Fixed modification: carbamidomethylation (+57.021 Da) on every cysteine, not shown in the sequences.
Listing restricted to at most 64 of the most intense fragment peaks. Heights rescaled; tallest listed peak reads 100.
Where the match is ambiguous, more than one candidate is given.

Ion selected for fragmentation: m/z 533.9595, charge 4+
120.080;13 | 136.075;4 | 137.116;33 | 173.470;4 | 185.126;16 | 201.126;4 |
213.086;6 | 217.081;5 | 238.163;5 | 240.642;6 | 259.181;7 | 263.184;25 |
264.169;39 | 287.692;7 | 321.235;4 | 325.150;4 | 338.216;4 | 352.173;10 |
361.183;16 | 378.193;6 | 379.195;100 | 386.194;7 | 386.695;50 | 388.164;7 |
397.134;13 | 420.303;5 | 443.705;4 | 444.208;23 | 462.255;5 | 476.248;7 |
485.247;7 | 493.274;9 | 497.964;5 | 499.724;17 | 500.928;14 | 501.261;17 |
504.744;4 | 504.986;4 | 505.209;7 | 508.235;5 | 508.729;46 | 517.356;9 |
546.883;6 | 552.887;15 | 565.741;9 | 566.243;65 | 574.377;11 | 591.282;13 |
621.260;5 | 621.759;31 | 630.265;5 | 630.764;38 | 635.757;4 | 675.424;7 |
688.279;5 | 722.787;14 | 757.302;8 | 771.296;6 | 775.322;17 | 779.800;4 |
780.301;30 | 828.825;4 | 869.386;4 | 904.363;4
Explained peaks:
m/z 185.126: y1 +R[+10.0083]
m/z 240.642: y3 2+ +R[+10.0083]E
m/z 386.695: y5 2+ +YE
m/z 444.208: y6 2+ +D
m/z 508.729: y7 2+ +E
m/z 566.243: y8 2+ +D
m/z 630.764: y9 2+ +E
m/z 688.279: y10 2+ +D
m/z 264.169: b2 +R[+10.0083]P
m/z 379.195: b3 +D
m/z 476.248: b4 +P
m/z 499.724: y7-H2O 2+
m/z 621.759: y9-H2O 2+
m/z 722.787: y11-H3PO4 2+
m/z 780.301: y12-H3PO4 2+
m/z 828.825: y13-H3PO4 2+
m/z 361.183: b3-H2O
m/z 775.322: b7-H3PO4
m/z 388.164: b7-H3PO4 2+
m/z 904.363: b8-H3PO4
m/z 213.086: internal PD
m/z 136.075: Y immonium
Possible peptides:
- R[+10.0083]PDPDS[+79.9663]DEDEDYER[+10.0083]ER[+10.0083]: confident
Elemental formula: C62[13C]18H120N13[15N]12O40P
Calculated mass: 2131.8110 Da
Protein: Splicing factor 45 (RBM17, Q96I25)
Residues whose order the peaks leave open: R1-P2, D5-S6, Y12-E13, R14-E15

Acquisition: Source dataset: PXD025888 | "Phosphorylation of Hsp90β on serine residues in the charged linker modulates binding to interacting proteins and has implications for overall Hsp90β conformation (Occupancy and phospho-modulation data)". Sampled organism(s): Homo sapiens. Acquired on Orbitrap Fusion.